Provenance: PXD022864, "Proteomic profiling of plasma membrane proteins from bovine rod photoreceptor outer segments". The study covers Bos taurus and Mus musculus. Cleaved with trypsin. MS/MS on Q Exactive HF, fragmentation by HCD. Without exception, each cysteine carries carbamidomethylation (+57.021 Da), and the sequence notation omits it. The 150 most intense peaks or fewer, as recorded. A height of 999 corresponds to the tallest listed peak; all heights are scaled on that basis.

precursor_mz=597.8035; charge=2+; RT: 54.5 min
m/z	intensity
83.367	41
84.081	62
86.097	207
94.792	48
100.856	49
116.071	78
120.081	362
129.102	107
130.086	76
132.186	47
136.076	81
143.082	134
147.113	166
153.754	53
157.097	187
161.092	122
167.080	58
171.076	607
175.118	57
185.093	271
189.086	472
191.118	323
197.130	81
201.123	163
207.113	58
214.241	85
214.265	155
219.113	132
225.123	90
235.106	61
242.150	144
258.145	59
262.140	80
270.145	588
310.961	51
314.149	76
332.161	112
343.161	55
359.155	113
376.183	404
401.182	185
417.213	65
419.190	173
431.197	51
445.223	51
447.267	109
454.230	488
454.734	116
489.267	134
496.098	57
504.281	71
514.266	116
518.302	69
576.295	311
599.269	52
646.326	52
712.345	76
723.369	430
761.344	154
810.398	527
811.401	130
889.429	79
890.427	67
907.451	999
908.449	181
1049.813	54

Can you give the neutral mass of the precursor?
1193.592 Da, found by subtracting 1.00728 from the m/z and multiplying the difference by 2.

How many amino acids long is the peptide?
11 residues in total.

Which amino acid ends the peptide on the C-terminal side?
Lysine, written K.

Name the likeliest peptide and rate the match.
STVPSFSINDK
Confidence: 99%

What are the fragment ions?
immonium K-NH3 at 84.081; immonium L/I at 86.097; immonium F at 120.081; y1-H2O at 129.102; y1-NH3 at 130.086; y1 at 147.113; internal-PS-CO at 157.097; a2 at 161.092; internal-PS-H2O at 167.080; b2-H2O at 171.076; internal-PS at 185.093; b2 at 189.086; internal-VP at 197.130; internal-TV at 201.123; internal-SF-CO at 207.113; internal-SF at 235.106; y2 at 262.140; b3-H2O at 270.145; internal-PSF-H2O at 314.149; internal-PSF at 332.161; internal-IND at 343.161; y3-NH3 at 359.155; y3 at 376.183; internal-PSFS at 419.190; y8-H2O++ at 445.223; y8++ at 454.230; y8++ isotope at 454.734; y4 at 489.267; y5 at 576.295; y6 at 723.369; y7 at 810.398; y7 isotope at 811.401; y8 at 907.451; y8 isotope at 908.449